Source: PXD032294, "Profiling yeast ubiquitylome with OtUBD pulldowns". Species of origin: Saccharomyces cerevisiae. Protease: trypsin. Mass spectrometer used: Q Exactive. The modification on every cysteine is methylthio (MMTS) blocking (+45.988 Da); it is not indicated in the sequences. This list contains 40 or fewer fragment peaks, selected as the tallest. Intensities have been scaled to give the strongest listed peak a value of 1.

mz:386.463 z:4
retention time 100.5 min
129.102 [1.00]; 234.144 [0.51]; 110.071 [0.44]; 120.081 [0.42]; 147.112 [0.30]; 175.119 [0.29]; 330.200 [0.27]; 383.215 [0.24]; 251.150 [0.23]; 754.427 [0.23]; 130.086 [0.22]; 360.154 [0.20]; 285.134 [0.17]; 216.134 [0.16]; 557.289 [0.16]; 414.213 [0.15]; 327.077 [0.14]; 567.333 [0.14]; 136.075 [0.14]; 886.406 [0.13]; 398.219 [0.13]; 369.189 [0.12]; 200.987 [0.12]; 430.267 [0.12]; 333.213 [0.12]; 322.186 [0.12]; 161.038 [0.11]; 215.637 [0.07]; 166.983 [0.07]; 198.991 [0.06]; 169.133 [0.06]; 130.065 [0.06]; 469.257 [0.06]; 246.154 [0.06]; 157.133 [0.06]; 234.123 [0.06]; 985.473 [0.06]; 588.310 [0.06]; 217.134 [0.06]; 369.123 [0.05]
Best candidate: KVLEFHPFDPVSK (90%)
Monoisotopic mass: 1541.8242 Da
Explained intensity: 55%
Backbone bonds with an ion: 5 of 12
Precursor neutral mass: 1541.823 Da
Termini: one end was not made by the enzyme
Annotation: 147.11 = y1; 234.14 = y2; 333.21 = y3; 430.27 = y4; 215.64 = y4^2; 754.43 = b6; 557.29 = b9^2; 129.10 = y1-18; 130.09 = y1-17; 216.13 = y2-18; 360.15 = PFD internal; 110.07 = imm. H; 120.08 = imm. F